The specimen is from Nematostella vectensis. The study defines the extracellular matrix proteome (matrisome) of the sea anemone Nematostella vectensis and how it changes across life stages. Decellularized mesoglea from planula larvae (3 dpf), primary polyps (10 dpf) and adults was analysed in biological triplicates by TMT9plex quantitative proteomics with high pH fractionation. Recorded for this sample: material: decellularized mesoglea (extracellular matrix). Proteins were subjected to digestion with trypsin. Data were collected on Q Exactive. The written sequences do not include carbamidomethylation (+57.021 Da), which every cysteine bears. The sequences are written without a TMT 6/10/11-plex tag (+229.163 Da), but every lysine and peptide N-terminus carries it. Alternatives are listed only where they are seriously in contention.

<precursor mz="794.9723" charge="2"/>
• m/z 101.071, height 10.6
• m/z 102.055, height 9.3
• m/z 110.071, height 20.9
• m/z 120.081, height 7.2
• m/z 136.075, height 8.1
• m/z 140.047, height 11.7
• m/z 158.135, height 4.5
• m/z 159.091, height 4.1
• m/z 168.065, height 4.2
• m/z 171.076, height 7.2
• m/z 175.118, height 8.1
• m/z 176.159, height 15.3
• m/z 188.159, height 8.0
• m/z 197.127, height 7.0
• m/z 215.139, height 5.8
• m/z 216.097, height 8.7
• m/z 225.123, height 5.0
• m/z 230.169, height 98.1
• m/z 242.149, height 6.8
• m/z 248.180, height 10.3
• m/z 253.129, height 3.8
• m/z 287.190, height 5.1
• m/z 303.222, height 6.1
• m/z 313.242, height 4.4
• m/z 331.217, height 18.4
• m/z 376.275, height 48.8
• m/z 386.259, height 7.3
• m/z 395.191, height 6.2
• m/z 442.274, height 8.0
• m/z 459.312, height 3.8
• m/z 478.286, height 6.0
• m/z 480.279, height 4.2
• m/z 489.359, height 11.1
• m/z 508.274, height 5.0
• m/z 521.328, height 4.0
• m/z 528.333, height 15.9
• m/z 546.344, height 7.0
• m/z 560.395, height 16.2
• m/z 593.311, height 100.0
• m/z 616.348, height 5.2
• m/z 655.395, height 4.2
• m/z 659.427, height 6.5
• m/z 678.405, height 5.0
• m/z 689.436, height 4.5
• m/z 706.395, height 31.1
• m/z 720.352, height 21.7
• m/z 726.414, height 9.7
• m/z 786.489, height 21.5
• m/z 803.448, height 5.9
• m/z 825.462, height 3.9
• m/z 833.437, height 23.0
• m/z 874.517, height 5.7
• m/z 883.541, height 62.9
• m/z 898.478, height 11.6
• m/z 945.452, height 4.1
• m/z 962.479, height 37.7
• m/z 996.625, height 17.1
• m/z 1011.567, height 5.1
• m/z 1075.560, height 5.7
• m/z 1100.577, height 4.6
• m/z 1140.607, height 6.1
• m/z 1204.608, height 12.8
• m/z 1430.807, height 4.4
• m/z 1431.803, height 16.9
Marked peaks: 376.275 = y1, 489.359 = y2, 560.395 = y3, 689.436 = y4, 786.489 = y5, 883.541 = y6, 442.274 = y6^2, 996.625 = y7, 331.217 = b1, 478.286 = b2, 593.311 = b3, 706.395 = b4, 803.448 = b5, 1100.577 = b8, 303.222 = a1, 395.191 = int(PPEA), 508.274 = int(PPEAI), 102.055 = E immonium, 120.081 = F immonium, 230.169 = cleaved tag
Peptide: TFDLPPEAIK (firm)
Modifications: only the fixed ones | Formula: C69[13C]8H123N13[15N]2O20 | Calculated monoisotopic mass: 1587.9278 Da | Cleavages seen: 9 of 9 | Source protein: CARD domain-containing protein (NEMVEDRAFT_v1g160179, A7RLM8) | Protein's organism: Nematostella vectensis | Order taken from the database: none